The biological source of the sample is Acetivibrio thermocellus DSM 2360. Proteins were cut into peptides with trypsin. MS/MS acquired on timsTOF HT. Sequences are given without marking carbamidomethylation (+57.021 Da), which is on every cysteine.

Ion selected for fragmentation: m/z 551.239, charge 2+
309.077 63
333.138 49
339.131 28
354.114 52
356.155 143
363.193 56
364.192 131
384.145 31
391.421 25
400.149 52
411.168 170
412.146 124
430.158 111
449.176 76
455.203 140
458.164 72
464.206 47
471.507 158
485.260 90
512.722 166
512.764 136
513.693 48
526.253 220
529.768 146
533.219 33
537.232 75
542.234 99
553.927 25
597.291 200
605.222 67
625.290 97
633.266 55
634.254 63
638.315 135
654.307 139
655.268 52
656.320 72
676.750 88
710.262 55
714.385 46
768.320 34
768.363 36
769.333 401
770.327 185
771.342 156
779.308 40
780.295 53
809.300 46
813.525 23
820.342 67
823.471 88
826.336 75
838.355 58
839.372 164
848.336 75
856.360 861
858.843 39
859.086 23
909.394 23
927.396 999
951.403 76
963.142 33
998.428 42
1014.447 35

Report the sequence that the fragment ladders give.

Given a precursor m/z of 551.239 and a charge of 2+, the neutral mass equals 1100.463 Da.

From the C-terminus, the y series, with water plus one proton (19.018) as its origin:
y? 363.193: +344.175 = a gap, not read here
y? 526.253: +163.060 = Y
y? 597.291: +71.038 = A
y? 654.307: +57.016 = G
y? 769.333: +115.026 = D
y? 856.360: +87.027 = S
y? 927.396: +71.036 = A
y? 1014.447: +87.051 = S
Spacing between the final y ion and MH+: 87.02 = S

Reading the b ions from the N-terminus, with a proton (1.007) as the start:
b? 333.138: +332.131 = a gap, not read here
b? 826.336: +493.198 = a gap, not read here
Last b ion to whole peptide (MH+, less water): 257.12 = a gap (could be A + W, or E + K, in either order)

From b 826.336, y 363.193 and the neutral mass: 87.05 = S

What the steps support is SSASDGAYS<257.12>; they leave the rest open.

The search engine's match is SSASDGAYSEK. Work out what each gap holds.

Gap 257.12 -> EK (257.138)
Peptide mass: 1100.462 Da (calculated).

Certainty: confident, 99%
Assigned peaks:
| m/z | ion |
|---|---|
| 333.14 | b4 |
| 363.19 | y3 |
| 430.16 | b5-H2O |
| 455.20 | y9-H2O++ |
| 464.21 | y9++ |
| 526.25 | y4 |
| 542.23 | parent-H2O++ |
| 597.29 | y5 |
| 654.31 | y6 |
| 769.33 | y7 |
| 826.34 | b9 |
| 838.36 | y8-H2O |
| 856.36 | y8 |
| 909.39 | y9-H2O |
| 927.40 | y9 |
| 1014.45 | y10 |